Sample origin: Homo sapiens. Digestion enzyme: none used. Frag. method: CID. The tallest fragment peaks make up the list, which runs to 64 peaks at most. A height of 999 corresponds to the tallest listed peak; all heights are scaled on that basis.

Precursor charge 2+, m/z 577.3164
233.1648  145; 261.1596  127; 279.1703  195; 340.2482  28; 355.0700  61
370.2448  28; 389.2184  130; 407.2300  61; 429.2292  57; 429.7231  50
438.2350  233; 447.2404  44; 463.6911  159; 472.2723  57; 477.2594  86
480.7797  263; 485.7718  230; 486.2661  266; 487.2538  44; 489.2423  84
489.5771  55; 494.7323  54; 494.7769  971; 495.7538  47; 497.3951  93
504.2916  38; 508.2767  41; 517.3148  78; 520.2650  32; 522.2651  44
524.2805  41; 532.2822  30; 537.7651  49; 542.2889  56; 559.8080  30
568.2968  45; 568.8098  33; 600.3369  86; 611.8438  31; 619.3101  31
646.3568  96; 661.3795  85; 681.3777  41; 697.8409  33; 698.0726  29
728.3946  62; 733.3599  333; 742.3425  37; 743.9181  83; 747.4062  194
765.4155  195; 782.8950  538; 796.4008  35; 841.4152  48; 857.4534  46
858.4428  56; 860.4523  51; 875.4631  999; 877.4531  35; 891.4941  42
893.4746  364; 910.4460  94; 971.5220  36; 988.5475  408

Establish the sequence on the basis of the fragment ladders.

The uncharged mass of the precursor at m/z 577.3164 (2+) is 1152.618 Da.

With water plus a proton (19.018) as the starting point, the y ladder from the C-terminus reads:
y2 279.1703: +260.1525 = possibly F + L/I (order not shown)
y3 407.2300: +128.0597 = Q
y4 508.2767: +101.0467 = T
y6 765.4155: +257.1388 = possibly E + K, or R + T (order not shown)
y7 893.4746: +128.0591 = Q
Gap between the last y ion and the whole peptide (MH+): 260.15 = possibly F + L/I (order not shown)

Here is the b series, read from the N-terminus and starting from a proton (1.007):
b2 261.1596: +260.1523 = possibly F + L/I (order not shown)
b3 389.2184: +128.0588 = Q
b4 517.3148: +128.0964 = K
b5 646.3568: +129.0420 = E
b6 747.4062: +101.0494 = T
b7 875.4631: +128.0569 = Q
b8 988.5475: +113.0844 = L/I
MH+ - H2O - last b ion: 147.07 = F

From these steps alone: <gap 260.1523>QKETQLF. Read L as L or I.

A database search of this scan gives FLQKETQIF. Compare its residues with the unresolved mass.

Gap 260.1523 -> FL (260.152)
The whole peptide comes to 1152.618 Da, against 1152.618 measured.

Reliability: 99%
Ions assigned:
mz,ion
233.1648,a2
261.1596,b2
279.1703,y2
370.2448,internal LQK
389.2184,b3
407.2300,y3
429.2292,b7-H2O++
429.7231,b7-NH3++
438.2350,b7++
447.2404,y7++
485.7718,b8-H2O++
486.2661,b8-NH3++
487.2538,internal QKET
494.7769,b8++
508.2767,y4
517.3148,b4
619.3101,y5-H2O
646.3568,b5
747.4062,b6
765.4155,y6
857.4534,b7-H2O
858.4428,b7-NH3
875.4631,b7
893.4746,y7
971.5220,b8-NH3
988.5475,b8